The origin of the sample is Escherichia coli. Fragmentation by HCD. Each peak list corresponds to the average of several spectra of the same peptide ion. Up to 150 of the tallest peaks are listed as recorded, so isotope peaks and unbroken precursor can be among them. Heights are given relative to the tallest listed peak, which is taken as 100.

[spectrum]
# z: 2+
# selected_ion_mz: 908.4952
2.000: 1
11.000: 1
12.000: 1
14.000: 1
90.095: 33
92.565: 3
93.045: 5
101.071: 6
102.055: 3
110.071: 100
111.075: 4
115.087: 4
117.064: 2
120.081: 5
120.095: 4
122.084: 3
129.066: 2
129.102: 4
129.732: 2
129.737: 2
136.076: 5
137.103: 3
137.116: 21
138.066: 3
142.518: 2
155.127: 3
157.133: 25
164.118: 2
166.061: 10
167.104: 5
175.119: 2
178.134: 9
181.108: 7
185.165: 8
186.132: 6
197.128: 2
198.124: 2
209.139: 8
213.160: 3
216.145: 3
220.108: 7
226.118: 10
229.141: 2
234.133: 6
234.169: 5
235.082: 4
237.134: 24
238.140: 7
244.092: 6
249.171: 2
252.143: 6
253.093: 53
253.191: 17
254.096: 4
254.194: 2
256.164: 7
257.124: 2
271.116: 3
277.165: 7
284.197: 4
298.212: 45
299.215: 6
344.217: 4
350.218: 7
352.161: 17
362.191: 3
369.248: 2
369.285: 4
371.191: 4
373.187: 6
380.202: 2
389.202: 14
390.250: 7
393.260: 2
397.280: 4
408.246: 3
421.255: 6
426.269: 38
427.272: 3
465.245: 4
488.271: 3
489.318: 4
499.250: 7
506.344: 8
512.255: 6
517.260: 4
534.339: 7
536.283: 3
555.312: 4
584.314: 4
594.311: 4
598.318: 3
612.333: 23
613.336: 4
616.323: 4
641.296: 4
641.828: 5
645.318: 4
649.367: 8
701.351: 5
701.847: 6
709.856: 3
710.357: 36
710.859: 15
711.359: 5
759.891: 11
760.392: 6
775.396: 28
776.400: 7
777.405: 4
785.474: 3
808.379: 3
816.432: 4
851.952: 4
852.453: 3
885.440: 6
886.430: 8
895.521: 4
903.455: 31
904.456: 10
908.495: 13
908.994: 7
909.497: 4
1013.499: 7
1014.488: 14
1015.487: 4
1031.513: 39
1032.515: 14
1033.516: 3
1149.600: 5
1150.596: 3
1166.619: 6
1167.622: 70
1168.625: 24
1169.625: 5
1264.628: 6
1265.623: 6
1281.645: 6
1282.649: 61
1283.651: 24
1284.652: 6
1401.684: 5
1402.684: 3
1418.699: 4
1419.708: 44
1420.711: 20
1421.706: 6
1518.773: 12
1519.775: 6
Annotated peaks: 256.164 y2, 369.248 y3, 426.269 y4, 555.312 y5, 612.333 y6, 775.396 y7, 903.455 y8, 1031.513 y9, 1167.622 y10, 584.314 y10^2, 1282.649 y11, 641.828 y11^2, 1419.708 y12, 710.357 y12^2, 1518.773 y13, 759.891 y13^2, 851.952 y15^2, 298.212 b3, 397.280 b4, 534.339 b5, 649.367 b6, 785.474 b7, 816.432 b15^2, 885.440 y8-H2O, 886.430 y8-NH3, 1013.499 y9-H2O, 1014.488 y9-NH3, 1264.628 y11-H2O, 1265.623 y11-NH3, 701.351 y12-H2O^2, 701.847 y12-NH3^2, 895.521 b8-H2O, 157.133 a2, 369.285 a4, 506.344 a5, 908.495 precursor^2, 185.165 internal-IV-CO, 209.139 internal-VH-CO, 213.160 internal-IV, 237.134 internal-VH, 244.092 internal-GEG, 252.143 internal-DK[+8.0142], 253.093 internal-HD, 257.124 internal-QQ, 284.197 internal-AIV, 350.218 internal-IVH, 352.161 internal-VHD, 371.191 internal-EGLA, 380.202 internal-DK[+8.0142]Q, 389.202 internal-HDK[+8.0142], 421.255 internal-AIVH, 465.245 internal-IVHD, 488.271 internal-VHDK[+8.0142], 517.260 internal-HDK[+8.0142]Q, 101.071 immonium Q, 102.055 immonium E, 110.071 immonium H, 136.076 immonium Y, 111.075 immonium H M+1, 238.140 internal-VH M+1, 254.096 internal-HD M+1, 299.215 b3 M+1, 427.272 y4 M+1, 613.336 y6 M+1, 710.859 y12^2 M+1, 711.359 y12^2 M+2, 760.392 y13^2 M+1, 776.400 y7 M+1, 777.405 y7 M+2, 852.453 y15^2 M+1, 904.456 y8 M+1, 908.994 precursor^2 M+1, 909.497 precursor^2 M+2, 1015.487 y9-NH3 M+1, 1032.515 y9 M+1, 1033.516 y9 M+2, 1168.625 y10 M+1, 1169.625 y10 M+2, 1283.651 y11 M+1, 1284.652 y11 M+2, 1420.711 y12 M+1, 1421.706 y12 M+2, 1519.775 y13 M+1
Sequence: IAIVHDK[+8.0142]QQYGEGLAR[+10.0083]
Probability correct: 0.99
Modifications: a heavy SILAC label on K7 and a heavy SILAC label on R16
Formula: C67[13C]12H128N18[15N]6O24
Monoisotopic mass: 1814.9758 Da
Bonds covered: 14 of 15
Residues whose order the peaks leave open: A2-I3